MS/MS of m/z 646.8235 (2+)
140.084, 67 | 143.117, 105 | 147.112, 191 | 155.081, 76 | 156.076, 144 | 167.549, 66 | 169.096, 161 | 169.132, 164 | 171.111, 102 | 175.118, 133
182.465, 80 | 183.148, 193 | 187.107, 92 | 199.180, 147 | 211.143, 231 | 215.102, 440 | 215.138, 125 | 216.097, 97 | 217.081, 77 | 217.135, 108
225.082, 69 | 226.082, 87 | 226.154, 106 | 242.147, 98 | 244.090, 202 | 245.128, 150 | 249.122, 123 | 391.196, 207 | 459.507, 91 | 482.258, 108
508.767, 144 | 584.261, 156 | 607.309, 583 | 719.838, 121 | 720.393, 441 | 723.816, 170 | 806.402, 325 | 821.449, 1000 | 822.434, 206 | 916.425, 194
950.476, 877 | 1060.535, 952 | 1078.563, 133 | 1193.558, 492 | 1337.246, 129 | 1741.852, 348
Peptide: VDQETLTEMVK
Chance of being right: 0.99
Calculated monoisotopic mass: 1291.6330 Da | Error: -0.4 ppm | Share of listed intensity explained: 55% | Bonds covered: 8 of 10 | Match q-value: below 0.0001 | Source protein: LanC-like protein 2 (LANCL2, Q9NS86) | Residues: 280-290 | Species: Homo sapiens | Precursor neutral mass: 1291.632 Da | Residues whose order the peaks leave open: T7-E8, M9-V10
Peak labels: y1+ = 147.112, a2+ = 187.107, b2+ = 215.102, internal TL = 215.138, internal DQ-CO = 216.097, internal DQ = 244.090, y5+ = 607.309, y6+ = 720.393, y7+ = 821.449, b8+ = 916.425, y8+ = 950.476, y9-H2O+ = 1060.535, y10+ = 1193.558

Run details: Derived from Homo sapiens. Recorded for this sample: strain: HCT116; material: cells; treatment: doxorubicin and biotin; dose: doxorubicin 1 µM; biotin 50 µM; time: 24 h; medium: McCoy's 5A with dialyzed FBS; extract: streptavidin enrichment of biotinylated proteins. Digestion enzyme: trypsin. The mass spectrometer was Q Exactive. Charge deconvolution was applied to those fragments whose charge was readable.